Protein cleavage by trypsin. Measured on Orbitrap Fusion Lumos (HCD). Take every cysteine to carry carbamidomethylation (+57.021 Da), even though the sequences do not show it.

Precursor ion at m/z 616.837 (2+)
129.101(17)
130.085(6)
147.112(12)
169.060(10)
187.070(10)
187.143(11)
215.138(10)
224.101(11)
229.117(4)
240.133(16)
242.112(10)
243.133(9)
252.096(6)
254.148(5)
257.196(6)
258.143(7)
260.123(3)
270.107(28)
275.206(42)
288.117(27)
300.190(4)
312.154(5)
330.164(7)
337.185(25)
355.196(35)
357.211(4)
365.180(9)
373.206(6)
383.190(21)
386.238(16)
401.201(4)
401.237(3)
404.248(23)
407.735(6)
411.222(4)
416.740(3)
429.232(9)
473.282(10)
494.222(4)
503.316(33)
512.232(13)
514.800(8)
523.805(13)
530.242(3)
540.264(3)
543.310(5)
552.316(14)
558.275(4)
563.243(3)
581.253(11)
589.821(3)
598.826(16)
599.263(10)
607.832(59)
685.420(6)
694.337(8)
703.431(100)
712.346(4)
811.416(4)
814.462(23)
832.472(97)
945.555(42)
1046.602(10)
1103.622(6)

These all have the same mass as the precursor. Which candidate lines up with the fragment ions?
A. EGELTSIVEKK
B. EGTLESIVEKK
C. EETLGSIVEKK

The answer is B. Matched b and y ions by option: 11 for A, 17 for B and 8 for C.

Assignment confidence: 99%
Ions assigned: 147.112: y_1; 275.206: y_2; 404.248: y_3; 503.316: y_4; 703.431: y_6; 832.472: y_7; 416.740: y_7(2+); 945.555: y_8; 473.282: y_8(2+); 1046.602: y_9; 523.805: y_9(2+); 1103.622: y_10; 552.316: y_10(2+); 187.070: b_2; 288.117: b_3; 401.201: b_4; 530.242: b_5; 129.101: y_1-H2O; 130.085: y_1-NH3; 257.196: y_2-H2O; 386.238: y_3-H2O; 300.190: y_5-NH3(2+); 685.420: y_6-H2O; 814.462: y_7-H2O; 407.735: y_7-H2O(2+); 514.800: y_9-H2O(2+); 543.310: y_10-H2O(2+); 169.060: b_2-H2O; 270.107: b_3-H2O; 383.190: b_4-H2O; 512.232: b_5-H2O; 599.263: b_6-H2O; 712.346: b_7-H2O; 811.416: b_8-H2O; 260.123: a_3; 373.206: a_4; 607.832: parent-H2O(2+); 187.143: TL-CO internal; 215.138: TL internal; 229.117: VE internal; 240.133: EK-H2O internal; 243.133: LE internal; 258.143: EK internal; 312.154: LES-H2O internal; 330.164: LES internal; 357.211: VEK internal; 429.232: ESIV internal